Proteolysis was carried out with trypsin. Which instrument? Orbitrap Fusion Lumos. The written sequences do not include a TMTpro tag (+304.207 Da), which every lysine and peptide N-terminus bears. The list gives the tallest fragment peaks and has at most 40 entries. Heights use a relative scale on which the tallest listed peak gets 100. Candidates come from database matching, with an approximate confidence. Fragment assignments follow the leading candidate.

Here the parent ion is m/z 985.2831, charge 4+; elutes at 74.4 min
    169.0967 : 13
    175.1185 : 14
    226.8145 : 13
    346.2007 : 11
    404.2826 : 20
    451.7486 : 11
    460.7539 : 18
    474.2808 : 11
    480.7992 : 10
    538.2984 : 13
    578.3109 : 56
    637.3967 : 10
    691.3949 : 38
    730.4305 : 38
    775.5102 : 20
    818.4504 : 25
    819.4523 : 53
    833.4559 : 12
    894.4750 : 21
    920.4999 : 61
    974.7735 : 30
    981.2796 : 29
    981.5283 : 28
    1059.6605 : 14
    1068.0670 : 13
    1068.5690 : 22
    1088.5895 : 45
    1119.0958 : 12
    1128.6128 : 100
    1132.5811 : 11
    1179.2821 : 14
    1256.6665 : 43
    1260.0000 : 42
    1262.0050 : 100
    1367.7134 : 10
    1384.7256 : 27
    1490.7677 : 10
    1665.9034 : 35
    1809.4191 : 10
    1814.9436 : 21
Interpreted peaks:
y1	175.12
y4	775.51
y6^2+	480.80
y7	1059.66
y9^2+	637.40
y11^2+	730.43
b1	404.28
b8	1132.58
b11	1490.77
b14^2+	894.48
b17^2+	1068.07
b17^2+ M+1	1068.57
Likeliest peptide: VLENAEGDRTTPSIIAYTQDGETLVGQPAKR, probability 0.90
Modifications: only the fixed ones
Theoretical neutral mass: 3937.1042 Da
Precursor mass error: -0.2 ppm
Explained intensity: 19%
Bonds covered: 11 of 30
Residues the ladder does not order: L2-D8, R9-T11, P12-I14, I15-Y17, T18-D20, G21-E22, T23-L24, G26-Q27, P28-K30